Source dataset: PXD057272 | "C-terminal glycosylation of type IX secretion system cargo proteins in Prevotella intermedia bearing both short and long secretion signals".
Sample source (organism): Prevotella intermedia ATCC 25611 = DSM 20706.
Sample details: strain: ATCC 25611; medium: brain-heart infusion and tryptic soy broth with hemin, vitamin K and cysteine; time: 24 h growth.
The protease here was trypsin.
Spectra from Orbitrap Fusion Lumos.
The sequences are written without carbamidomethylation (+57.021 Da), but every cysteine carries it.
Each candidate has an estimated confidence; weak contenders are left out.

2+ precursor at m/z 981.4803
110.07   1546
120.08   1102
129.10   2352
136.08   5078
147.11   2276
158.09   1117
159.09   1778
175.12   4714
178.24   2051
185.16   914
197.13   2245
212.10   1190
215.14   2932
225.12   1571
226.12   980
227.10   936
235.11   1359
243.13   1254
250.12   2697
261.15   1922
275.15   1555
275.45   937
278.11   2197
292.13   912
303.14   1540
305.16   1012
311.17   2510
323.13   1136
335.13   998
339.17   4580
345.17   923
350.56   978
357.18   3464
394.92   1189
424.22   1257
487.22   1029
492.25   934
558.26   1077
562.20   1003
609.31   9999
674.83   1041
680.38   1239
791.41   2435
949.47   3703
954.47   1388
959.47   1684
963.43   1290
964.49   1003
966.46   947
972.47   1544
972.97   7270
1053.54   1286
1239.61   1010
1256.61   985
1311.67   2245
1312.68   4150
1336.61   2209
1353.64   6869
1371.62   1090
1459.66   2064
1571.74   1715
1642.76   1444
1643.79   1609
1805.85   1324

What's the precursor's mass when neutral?
The calculation (m/z − 1.00728) × 2 returns 1960.946 Da.

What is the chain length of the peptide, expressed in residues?
Number of residues: 16.

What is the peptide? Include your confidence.
RYAISAEYVANDWTFR, probability 99%

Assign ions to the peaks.
mz,ion
120.08,imm F
136.08,imm Y
158.09,y1-NH3+
159.09,imm W
175.12,y1+
235.11,YA internal
303.14,b2-NH3+
305.16,y2-NH3+
609.31,y4+
791.41,b7+
954.47,b8+
972.47,parent-H2O++
972.97,parent-NH3++
1053.54,b9+
1336.61,b12-NH3+
1353.64,b12+
1371.62,y11+
1571.74,y13+
1642.76,y14+
1805.85,y15+

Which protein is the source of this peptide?
Porin (CTM46_06605, A0A2D3LKT2), residues 241 to 256.